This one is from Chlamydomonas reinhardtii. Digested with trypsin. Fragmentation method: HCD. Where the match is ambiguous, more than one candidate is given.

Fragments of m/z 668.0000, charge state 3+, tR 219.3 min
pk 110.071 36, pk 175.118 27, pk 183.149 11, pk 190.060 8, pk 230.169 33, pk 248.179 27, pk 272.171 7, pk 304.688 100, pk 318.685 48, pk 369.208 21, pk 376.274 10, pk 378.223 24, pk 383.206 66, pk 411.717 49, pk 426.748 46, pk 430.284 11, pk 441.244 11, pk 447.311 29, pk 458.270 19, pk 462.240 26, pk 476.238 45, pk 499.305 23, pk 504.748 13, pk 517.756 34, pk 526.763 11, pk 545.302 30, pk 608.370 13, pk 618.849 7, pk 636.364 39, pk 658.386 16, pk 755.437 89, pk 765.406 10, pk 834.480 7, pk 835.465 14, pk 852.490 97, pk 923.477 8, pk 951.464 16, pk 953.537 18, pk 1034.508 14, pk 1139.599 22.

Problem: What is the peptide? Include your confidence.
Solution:
  [TMT6plex]-SLS[Phospho]HEGETPPLSPSVR (confidence 0.90)
  [TMT6plex]-S[Phospho]LSHEGETPPLSPSVR (confidence 0.10)
These differ only in where the modification sits.

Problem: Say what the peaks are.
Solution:
110.071	imm. H
175.118	y1
230.169	whole tag
318.685	b4-98^2+
378.223	y7^2+
383.206	b5-98^2+
411.717	b6-98^2+
426.748	y8^2+
430.284	b2
441.244	y4-17
458.270	y4
476.238	b7-98^2+
499.305	b3-98
526.763	b8-98^2+
545.302	y5
636.364	b4-98
658.386	y6
755.437	y7
765.406	b5-98
834.480	y8-18
835.465	y8-17
852.490	y8
951.464	b7-98
953.537	y9
1139.599	y11

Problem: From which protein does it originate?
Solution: EF-hand domain-containing protein (CHLRE_09g413950v5, A0A2K3DFU4), residues 2350 to 2365.

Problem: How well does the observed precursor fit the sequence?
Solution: The mass error is +0.5 ppm, as the calculated m/z is 667.9997.